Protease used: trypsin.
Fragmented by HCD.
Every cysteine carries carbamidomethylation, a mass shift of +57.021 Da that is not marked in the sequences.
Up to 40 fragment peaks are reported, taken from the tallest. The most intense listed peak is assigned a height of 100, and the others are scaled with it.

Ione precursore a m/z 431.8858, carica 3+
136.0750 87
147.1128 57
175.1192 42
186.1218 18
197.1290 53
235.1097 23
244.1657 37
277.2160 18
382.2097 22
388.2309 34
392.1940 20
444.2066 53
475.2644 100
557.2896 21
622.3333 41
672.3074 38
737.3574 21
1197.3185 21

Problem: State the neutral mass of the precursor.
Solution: 1292.636 Da, i.e. (m/z − 1.00728) × 3.

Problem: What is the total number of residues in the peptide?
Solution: Residues: 11.

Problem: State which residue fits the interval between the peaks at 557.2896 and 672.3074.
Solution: Measured gap 115.0178 versus residue mass 115.0269: a match to aspartate (D).

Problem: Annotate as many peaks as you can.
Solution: 175.1192 (y1); 388.2309 (y3); 475.2644 (y4); 622.3333 (y5); 737.3574 (y6); 444.2066 (b4); 557.2896 (b5); 672.3074 (b6); 235.1097 (int(FS))

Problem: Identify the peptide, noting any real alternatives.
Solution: KEDALDFSNVR
Confidence: 99%

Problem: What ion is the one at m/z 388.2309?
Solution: m/z 388.2309 = y3; the last 3 residues (NVR), charge 1+.

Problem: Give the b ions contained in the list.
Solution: b4, b5 and b6.